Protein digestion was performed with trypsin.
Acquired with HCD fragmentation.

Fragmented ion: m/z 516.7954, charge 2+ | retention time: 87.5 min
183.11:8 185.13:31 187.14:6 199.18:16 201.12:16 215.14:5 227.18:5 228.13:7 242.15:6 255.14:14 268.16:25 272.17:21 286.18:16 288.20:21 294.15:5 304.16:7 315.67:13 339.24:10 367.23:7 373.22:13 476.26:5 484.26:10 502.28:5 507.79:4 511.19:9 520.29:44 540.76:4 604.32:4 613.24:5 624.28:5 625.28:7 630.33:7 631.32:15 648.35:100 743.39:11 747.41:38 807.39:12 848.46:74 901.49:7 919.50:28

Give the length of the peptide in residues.
Residues: 9.

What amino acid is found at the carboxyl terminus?
It is arginine (R).

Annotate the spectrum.
| m/z | ion |
|---|---|
| 272.17 | y2 |
| 373.22 | y3 |
| 520.29 | y4 |
| 648.35 | y5 |
| 747.41 | y6 |
| 848.46 | y7 |
| 919.50 | y8 |
| 185.13 | b2 |
| 286.18 | b3 |
| 255.14 | y2-NH3 |
| 502.28 | y4-H2O |
| 630.33 | y5-H2O |
| 631.32 | y5-NH3 |
| 315.67 | y5-H2O^2 |
| 901.49 | y8-H2O |
| 268.16 | b3-H2O |
| 367.23 | b4-H2O |
| 507.79 | prec-H2O^2 |
| 183.11 | int. TV-H2O |
| 201.12 | int. TV |
| 228.13 | int. VQ |

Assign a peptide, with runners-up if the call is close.
LATVQFTPR - firm, 99%

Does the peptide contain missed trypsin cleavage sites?
No missed sites.